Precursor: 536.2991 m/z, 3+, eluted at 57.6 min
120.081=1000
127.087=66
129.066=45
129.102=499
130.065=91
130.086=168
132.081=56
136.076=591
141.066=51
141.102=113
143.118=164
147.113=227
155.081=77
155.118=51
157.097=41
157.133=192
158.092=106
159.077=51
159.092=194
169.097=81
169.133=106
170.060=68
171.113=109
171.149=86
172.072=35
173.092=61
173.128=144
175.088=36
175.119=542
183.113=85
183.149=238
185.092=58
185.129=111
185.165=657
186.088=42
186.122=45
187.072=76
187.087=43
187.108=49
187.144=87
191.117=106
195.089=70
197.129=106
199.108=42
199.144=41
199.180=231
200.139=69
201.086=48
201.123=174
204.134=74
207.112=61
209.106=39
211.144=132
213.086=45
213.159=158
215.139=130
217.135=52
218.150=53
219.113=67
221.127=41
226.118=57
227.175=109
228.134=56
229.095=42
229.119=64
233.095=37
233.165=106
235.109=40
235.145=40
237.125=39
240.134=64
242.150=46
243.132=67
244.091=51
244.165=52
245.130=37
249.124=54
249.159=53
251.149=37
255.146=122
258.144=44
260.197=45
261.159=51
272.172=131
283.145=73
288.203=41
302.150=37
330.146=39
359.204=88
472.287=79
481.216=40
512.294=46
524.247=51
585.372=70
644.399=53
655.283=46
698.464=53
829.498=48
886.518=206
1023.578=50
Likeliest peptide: VLGGEGAHGMLILSPR, probability 99%
Chemical formula: C70H119N21O20S | Share of listed intensity explained: 22% | Bond coverage: 9 of 15 | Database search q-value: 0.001
Interpreted peaks:
175.119  y1
272.172  y2
359.204  y3
472.287  y4
585.372  y5
829.498  y7
886.518  y8
1023.578  y9
512.294  y9 2+
213.159  b2
158.092  y1-NH3
255.146  y2-NH3
228.134  y4-NH3 2+
185.165  a2
244.091  internal-GGE

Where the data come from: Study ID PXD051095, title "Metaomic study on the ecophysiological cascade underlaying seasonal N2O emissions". Conditions of this sample: organism: wastewater treatment plant microbial community; extract: total protein, tryptic peptides. The proteins were cleaved with trypsin. Acquisition details: instrument Q Exactive Plus, fragmentation HCD.